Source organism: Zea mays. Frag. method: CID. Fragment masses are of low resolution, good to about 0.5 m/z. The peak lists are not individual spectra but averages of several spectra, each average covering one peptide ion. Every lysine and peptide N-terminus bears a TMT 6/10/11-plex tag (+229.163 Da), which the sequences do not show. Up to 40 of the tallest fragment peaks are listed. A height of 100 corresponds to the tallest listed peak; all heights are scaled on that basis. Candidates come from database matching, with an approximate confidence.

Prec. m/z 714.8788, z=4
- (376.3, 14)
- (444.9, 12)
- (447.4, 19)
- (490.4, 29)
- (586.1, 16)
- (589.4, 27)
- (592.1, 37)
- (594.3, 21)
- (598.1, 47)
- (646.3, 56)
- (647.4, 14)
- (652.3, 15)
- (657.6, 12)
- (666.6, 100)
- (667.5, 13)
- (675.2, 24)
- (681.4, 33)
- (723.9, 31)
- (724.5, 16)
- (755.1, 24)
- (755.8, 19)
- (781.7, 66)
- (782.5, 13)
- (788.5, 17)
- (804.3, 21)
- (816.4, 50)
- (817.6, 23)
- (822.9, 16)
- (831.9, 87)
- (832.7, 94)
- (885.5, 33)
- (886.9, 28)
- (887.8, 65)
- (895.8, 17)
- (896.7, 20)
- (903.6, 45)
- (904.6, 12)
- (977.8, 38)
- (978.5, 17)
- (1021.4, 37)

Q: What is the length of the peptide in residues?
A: The peptide is 21 residues long.

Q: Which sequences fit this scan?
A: LFVGGISYQTDDHSLRDEFAK - 99%

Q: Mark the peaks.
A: {"376.3": "y1", "447.4": "y2", "594.3": "y3", "666.6": "y9 2+", "723.9": "y10 2+", "781.7": "y11 2+", "895.8": "y13 2+", "977.8": "y14 2+", "652.3": "y14 3+", "1021.4": "y15 2+", "681.4": "y15 3+", "490.4": "b2", "589.4": "b3", "646.3": "b4", "816.4": "b6", "903.6": "b7", "804.3": "b19 3+", "885.5": "b7-H2O", "831.9": "y12 2+ or b13 2+", "647.4": "b4 isotope", "817.6": "b6 isotope", "904.6": "b7 isotope"}